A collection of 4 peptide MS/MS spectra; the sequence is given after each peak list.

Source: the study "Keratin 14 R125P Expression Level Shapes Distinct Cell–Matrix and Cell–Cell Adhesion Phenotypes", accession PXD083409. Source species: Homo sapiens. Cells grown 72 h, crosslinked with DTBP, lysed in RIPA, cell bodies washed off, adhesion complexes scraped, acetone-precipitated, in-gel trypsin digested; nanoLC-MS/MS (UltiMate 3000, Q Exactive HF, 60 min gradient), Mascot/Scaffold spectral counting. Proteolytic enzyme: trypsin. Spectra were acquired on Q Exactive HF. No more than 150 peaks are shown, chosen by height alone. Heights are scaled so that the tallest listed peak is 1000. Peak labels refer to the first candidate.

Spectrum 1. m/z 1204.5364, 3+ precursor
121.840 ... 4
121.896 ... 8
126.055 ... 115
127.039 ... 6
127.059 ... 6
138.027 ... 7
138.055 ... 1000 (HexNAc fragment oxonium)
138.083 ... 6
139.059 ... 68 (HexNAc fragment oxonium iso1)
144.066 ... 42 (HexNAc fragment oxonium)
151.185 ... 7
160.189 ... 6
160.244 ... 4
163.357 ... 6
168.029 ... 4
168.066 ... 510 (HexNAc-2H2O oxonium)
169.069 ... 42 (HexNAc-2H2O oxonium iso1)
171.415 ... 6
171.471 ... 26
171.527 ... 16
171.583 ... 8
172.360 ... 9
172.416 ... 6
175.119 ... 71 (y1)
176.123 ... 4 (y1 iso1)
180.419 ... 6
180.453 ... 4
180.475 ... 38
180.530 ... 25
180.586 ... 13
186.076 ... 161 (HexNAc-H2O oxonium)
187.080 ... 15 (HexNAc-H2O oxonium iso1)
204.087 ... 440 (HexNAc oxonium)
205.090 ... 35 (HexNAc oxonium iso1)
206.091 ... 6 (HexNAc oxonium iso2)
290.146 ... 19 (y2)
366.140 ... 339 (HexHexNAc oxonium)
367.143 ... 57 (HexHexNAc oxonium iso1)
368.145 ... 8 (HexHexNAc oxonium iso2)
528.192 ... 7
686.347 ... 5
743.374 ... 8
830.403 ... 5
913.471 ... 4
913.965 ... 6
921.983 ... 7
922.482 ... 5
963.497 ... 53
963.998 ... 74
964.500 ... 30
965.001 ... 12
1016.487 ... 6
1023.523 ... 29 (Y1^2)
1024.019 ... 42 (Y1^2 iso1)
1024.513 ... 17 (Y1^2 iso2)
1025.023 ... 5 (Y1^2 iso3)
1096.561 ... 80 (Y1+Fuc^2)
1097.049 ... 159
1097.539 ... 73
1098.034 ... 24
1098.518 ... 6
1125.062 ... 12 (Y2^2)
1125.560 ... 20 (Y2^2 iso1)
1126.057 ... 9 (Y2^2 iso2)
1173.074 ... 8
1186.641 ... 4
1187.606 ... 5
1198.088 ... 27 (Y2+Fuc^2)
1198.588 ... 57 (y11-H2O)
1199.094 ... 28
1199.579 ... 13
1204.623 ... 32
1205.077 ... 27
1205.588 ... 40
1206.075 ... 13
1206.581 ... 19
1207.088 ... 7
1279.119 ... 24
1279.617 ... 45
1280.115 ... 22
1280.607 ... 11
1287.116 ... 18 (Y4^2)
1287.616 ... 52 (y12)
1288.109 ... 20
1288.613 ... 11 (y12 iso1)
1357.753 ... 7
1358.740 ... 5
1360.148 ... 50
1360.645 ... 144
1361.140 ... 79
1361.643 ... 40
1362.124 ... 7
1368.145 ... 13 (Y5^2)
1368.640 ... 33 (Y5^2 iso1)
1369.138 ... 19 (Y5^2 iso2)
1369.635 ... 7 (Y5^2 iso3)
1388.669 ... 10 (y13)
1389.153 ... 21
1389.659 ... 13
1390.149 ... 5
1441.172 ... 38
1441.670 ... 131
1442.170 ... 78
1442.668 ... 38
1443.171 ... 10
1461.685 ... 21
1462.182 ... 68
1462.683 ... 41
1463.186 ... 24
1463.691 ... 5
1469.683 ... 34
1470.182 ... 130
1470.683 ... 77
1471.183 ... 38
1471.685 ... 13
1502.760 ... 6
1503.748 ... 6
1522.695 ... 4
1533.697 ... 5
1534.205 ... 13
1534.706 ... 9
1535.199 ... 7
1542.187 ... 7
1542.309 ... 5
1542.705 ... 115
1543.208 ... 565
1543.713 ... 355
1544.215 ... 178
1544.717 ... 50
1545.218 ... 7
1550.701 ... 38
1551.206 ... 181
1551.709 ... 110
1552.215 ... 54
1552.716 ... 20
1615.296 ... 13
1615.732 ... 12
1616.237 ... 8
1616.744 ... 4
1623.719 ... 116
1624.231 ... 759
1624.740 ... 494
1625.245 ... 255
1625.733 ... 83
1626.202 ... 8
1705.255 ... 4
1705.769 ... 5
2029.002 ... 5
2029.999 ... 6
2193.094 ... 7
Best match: LRN(+1768.64)ATASLWSGPGLEDR, probability 0.90
Mods: an N-glycan of composition HexNAc4Hex5Fuc1 on N3; Mass error: +2.6 ppm; Protein match: Laminin subunit beta-3 (LAMB3, Q13751); Residues: 602-618; Protein's organism: Homo sapiens

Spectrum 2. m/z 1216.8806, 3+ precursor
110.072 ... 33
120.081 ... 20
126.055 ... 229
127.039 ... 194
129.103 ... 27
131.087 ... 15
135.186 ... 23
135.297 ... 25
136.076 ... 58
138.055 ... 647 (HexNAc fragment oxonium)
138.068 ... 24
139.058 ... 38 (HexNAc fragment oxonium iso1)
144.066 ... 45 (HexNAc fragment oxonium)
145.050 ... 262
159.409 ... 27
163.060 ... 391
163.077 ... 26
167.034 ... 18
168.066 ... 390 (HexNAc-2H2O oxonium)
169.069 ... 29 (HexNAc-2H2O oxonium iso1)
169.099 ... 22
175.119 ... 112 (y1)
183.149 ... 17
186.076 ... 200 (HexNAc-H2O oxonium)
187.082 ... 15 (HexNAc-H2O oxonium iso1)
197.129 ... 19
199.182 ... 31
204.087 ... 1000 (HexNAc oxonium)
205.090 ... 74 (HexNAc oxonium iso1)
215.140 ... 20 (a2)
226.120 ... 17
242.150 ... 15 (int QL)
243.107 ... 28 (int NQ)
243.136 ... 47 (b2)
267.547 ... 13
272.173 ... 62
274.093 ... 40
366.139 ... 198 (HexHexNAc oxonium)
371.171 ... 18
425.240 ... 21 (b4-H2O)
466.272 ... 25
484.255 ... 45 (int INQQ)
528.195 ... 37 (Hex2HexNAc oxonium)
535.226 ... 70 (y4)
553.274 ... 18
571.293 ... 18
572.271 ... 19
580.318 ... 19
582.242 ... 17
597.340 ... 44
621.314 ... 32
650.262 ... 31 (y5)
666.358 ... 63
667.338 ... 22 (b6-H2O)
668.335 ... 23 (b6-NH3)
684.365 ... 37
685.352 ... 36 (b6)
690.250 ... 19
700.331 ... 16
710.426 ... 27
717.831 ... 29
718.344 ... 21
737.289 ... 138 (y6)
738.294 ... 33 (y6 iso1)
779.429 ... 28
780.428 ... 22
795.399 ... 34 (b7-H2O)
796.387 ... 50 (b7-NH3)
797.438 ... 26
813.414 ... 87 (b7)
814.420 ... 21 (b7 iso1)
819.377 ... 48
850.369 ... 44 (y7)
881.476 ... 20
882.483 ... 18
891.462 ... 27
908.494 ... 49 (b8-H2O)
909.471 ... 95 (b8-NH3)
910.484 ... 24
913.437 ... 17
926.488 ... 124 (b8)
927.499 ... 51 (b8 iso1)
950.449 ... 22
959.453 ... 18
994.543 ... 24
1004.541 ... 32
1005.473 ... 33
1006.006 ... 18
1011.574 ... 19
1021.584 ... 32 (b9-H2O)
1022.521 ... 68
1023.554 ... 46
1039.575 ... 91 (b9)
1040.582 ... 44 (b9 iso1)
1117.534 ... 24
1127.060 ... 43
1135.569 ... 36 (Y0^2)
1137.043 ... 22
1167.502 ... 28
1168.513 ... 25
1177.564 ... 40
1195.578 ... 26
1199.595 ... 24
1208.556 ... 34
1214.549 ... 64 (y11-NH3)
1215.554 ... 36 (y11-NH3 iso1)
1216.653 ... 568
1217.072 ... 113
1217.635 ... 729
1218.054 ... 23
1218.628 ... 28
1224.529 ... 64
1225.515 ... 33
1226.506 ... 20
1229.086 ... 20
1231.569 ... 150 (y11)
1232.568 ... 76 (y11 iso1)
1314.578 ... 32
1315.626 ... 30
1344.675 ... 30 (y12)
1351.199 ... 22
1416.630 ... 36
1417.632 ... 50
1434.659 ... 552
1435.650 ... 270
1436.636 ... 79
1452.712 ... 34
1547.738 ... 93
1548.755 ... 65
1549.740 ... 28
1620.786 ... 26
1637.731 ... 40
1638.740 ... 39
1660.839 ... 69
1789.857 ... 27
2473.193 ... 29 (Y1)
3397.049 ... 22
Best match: IESINQQLLPLGN(+1378.48)ISDNMDR, probability 0.90
Mods: an N-glycan of composition HexNAc2Hex6 on N13; Mass error: +1.9 ppm; Protein match: Laminin subunit alpha-3 (LAMA3, Q16787); Residues: 2353-2372; Protein's organism: Homo sapiens

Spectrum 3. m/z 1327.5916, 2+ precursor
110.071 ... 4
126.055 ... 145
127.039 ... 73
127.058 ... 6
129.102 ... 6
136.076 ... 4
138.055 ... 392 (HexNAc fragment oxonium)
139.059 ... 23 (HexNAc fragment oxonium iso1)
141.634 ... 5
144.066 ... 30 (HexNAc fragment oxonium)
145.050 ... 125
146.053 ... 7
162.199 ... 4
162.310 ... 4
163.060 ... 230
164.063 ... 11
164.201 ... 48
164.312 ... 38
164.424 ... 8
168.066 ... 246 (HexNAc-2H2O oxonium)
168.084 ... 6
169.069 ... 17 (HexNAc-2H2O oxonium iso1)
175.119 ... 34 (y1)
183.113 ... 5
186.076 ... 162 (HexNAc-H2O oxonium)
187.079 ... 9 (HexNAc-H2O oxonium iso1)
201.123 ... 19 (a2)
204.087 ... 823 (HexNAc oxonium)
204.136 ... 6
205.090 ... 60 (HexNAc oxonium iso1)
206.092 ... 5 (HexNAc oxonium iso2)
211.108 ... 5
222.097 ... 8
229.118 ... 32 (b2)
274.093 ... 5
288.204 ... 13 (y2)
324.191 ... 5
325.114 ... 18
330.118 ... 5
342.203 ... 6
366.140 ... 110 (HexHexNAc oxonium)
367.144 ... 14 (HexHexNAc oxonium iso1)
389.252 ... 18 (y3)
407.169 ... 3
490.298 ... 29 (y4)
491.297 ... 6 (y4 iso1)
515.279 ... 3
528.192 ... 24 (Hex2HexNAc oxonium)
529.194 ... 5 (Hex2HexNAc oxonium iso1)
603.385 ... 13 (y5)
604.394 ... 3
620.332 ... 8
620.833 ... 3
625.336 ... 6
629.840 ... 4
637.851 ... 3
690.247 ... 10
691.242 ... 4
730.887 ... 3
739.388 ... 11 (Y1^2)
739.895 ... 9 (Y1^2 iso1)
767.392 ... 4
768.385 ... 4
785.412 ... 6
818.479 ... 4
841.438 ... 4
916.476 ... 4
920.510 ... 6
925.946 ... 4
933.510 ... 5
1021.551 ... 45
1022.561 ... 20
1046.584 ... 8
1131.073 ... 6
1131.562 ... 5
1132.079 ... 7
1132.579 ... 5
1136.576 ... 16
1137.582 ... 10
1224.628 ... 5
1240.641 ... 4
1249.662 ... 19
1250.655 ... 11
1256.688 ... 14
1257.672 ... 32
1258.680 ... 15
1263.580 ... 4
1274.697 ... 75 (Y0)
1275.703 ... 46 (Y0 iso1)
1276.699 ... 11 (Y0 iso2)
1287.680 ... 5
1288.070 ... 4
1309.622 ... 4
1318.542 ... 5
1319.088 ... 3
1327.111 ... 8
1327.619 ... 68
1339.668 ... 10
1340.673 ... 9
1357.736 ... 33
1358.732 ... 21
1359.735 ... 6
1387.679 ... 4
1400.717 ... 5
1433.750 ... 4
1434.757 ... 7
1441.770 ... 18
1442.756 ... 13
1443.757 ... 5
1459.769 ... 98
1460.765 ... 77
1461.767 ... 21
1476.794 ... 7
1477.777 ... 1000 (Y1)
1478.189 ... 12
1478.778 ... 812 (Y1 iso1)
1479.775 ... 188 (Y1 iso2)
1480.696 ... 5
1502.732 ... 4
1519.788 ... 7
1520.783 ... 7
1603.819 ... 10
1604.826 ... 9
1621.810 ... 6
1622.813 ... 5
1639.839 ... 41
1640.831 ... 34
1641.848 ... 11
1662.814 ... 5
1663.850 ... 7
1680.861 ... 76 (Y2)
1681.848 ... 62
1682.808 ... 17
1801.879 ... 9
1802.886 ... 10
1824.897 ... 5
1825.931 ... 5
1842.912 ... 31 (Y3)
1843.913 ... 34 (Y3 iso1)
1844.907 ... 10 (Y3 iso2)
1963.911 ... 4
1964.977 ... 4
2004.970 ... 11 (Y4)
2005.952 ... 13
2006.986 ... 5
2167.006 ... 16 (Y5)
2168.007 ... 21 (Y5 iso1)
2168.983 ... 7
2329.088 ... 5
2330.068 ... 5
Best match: EVIDTN(+1378.48)LTTLR picked at isotope +1, probability 0.90
Mods: an N-glycan of composition HexNAc2Hex6 on N6; Protein match: Laminin subunit alpha-3 (LAMA3, Q16787); Residues: 2260-2270; Protein's organism: Homo sapiens

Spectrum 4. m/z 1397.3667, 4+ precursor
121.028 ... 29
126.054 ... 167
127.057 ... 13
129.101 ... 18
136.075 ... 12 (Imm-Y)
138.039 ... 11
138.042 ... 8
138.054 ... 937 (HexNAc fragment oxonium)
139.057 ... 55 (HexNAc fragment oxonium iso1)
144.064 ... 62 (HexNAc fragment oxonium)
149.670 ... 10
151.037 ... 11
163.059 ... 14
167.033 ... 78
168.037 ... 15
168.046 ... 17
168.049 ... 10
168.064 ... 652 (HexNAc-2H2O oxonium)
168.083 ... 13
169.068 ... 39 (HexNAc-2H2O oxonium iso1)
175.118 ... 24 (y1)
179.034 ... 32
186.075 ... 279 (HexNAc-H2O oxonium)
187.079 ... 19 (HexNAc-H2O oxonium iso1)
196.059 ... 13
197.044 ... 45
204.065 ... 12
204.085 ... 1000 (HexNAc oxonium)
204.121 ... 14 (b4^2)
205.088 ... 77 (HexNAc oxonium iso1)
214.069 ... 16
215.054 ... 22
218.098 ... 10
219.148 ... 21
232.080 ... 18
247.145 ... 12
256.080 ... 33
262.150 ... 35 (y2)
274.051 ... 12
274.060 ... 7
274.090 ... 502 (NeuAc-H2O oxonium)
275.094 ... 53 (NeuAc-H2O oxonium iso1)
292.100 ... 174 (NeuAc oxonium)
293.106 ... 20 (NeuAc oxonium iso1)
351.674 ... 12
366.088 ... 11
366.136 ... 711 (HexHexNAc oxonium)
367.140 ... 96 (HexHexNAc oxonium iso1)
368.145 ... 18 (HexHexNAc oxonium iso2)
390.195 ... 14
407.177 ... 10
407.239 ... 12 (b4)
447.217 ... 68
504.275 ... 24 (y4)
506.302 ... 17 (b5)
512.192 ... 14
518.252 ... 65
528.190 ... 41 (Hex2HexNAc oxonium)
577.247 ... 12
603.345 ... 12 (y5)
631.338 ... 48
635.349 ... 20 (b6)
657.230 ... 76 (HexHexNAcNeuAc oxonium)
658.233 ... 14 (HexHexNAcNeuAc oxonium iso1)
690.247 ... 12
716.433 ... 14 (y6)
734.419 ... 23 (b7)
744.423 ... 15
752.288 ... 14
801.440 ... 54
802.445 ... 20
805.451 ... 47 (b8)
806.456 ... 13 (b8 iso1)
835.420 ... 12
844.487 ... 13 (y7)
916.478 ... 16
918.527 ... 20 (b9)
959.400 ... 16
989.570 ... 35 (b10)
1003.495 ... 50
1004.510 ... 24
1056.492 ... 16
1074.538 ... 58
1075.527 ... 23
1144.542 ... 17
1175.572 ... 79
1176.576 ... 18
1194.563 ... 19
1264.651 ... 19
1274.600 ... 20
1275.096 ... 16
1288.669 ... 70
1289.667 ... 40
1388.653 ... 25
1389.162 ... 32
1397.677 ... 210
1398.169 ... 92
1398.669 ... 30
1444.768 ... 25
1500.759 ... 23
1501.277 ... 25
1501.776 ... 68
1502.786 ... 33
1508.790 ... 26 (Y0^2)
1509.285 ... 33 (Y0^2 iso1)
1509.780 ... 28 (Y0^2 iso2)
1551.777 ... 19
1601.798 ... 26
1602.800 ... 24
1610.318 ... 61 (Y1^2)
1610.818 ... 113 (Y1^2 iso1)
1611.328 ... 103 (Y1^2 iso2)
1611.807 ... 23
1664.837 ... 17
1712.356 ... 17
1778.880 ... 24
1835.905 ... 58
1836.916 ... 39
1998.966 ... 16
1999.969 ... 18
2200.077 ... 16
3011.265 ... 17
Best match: VVHAVEVALATFNAESNGSYLQLVEISR, glycosylated (about 2570 Da of glycan, composition uncertain), probability 0.90